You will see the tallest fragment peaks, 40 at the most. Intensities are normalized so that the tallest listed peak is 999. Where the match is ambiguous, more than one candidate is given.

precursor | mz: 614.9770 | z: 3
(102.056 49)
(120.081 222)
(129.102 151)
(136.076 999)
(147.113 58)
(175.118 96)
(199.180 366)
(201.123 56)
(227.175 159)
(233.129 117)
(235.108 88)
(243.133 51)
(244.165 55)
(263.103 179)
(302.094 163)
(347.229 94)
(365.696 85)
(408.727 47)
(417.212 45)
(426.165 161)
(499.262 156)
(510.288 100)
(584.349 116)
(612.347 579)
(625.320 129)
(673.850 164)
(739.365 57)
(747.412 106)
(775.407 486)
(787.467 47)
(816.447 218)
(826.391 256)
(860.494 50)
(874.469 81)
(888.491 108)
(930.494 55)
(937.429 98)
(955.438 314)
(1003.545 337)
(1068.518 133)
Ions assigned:
y1 +K 147.11
y3 +SI 347.23
y4 +Y 510.29
y5 +D 625.32
y6 +N 739.37
y7 +S 826.39
y8 +E 955.44
y9 +L 1068.52
b4 499.26
b5 +L 612.35
b6 +Y 775.41
b7 +L 888.49
y1-18 129.10
y8-18 937.43
a5 584.35
a6 747.41
a7 860.49
int(SI) 201.12
int(LE) 243.13
immonium E 102.06
immonium Y 136.08
Assignment: IRDNLYLESNDYSIK (99%)
Modified residues: none | Calculated monoisotopic mass: 1841.9159 Da | Error: -3.7 ppm | Bonds covered: 10 of 14 | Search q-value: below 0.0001 | Protein: Flagellar biosynthesis protein FlhA (flhA, A0A0A7RFN2) | Position in protein: 402-416 | Observed mass: 1841.909 Da | Order not fixed by the main ion series: I1-N4, S13-I14

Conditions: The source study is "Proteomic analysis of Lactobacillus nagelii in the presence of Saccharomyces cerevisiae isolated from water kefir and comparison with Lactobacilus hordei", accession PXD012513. Recorded for this sample: organism: Liquorilactobacillus hordei; strain: TMW 1.1822; material: whole culture cells; treatment: none (single culture); time: 10 hour; medium: water kefir medium. The peptides come from proteins digested with trypsin. How were the spectra acquired? On Q Exactive HF, using HCD.